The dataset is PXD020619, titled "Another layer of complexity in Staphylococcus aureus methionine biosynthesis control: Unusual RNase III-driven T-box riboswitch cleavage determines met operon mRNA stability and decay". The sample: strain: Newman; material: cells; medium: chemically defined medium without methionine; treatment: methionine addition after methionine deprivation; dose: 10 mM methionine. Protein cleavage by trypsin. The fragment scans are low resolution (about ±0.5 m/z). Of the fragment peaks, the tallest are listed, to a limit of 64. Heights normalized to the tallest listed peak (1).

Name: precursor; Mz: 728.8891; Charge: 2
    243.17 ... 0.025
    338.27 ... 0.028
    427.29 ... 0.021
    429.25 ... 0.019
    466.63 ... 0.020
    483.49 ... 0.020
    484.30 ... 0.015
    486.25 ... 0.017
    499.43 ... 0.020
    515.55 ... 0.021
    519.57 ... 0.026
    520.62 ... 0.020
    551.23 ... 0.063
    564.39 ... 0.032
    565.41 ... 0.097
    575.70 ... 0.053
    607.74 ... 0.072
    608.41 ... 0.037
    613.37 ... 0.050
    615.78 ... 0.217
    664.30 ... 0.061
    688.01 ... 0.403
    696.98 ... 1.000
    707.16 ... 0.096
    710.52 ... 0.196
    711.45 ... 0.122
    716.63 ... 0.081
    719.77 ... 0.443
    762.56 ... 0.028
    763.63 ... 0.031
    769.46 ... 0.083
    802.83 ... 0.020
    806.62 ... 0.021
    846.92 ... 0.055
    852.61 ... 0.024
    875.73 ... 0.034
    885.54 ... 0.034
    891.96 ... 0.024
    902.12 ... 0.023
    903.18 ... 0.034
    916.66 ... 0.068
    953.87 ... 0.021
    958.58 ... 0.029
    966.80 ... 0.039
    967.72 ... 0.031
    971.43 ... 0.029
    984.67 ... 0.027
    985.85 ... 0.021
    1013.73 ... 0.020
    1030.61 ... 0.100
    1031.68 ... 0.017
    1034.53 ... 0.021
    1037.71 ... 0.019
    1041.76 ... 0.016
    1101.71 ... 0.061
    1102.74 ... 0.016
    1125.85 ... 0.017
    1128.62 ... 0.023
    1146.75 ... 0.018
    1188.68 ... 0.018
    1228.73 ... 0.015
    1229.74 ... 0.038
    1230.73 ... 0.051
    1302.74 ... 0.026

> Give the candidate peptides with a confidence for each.
ELLANFGM(+15.99)PFR(+10.01)K(+8.01) 99%

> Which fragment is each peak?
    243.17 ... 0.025 [b(2)]
    338.27 ... 0.028 [b(3)-H2O]
    427.29 ... 0.021 [b(4)]
    429.25 ... 0.019 [?]
    466.63 ... 0.020 [?]
    483.49 ... 0.020 [?]
    484.30 ... 0.015 [?]
    486.25 ... 0.017 [?]
    499.43 ... 0.020 [?]
    515.55 ... 0.021 [?]
    519.57 ... 0.026 [?]
    520.62 ... 0.020 [?]
    551.23 ... 0.063 [?]
    564.39 ... 0.032 [?]
    565.41 ... 0.097 [y(4)]
    575.70 ... 0.053 [?]
    607.74 ... 0.072 [?]
    608.41 ... 0.037 [?]
    613.37 ... 0.050 [?]
    615.78 ... 0.217 [?]
    664.30 ... 0.061 [?]
    688.01 ... 0.403 [?]
    696.98 ... 1.000 [?]
    707.16 ... 0.096 [?]
    710.52 ... 0.196 [?]
    711.45 ... 0.122 [?]
    716.63 ... 0.081 [?]
    719.77 ... 0.443 [parent-H2O^2+]
    762.56 ... 0.028 [?]
    763.63 ... 0.031 [?]
    769.46 ... 0.083 [y(6)]
    802.83 ... 0.020 [?]
    806.62 ... 0.021 [?]
    846.92 ... 0.055 [?]
    852.61 ... 0.024 [?]
    875.73 ... 0.034 [?]
    885.54 ... 0.034 [?]
    891.96 ... 0.024 [?]
    902.12 ... 0.023 [?]
    903.18 ... 0.034 [?]
    916.66 ... 0.068 [y(7)]
    953.87 ... 0.021 [?]
    958.58 ... 0.029 [?]
    966.80 ... 0.039 [?]
    967.72 ... 0.031 [?]
    971.43 ... 0.029 [b(9)-H2O]
    984.67 ... 0.027 [?]
    985.85 ... 0.021 [?]
    1013.73 ... 0.020 [?]
    1030.61 ... 0.100 [y(8)]
    1031.68 ... 0.017 [y(8) isotope]
    1034.53 ... 0.021 [?]
    1037.71 ... 0.019 [?]
    1041.76 ... 0.016 [?]
    1101.71 ... 0.061 [y(9)]
    1102.74 ... 0.016 [y(9) isotope]
    1125.85 ... 0.017 [?]
    1128.62 ... 0.023 [?]
    1146.75 ... 0.018 [?]
    1188.68 ... 0.018 [?]
    1228.73 ... 0.015 [?]
    1229.74 ... 0.038 [?]
    1230.73 ... 0.051 [?]
    1302.74 ... 0.026 [b(11)]

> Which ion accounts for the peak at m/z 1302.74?
The ion b(11) gives the peak at m/z 1302.74; it corresponds to the first 11 residues (ELLANFGMPFR), charge 1+.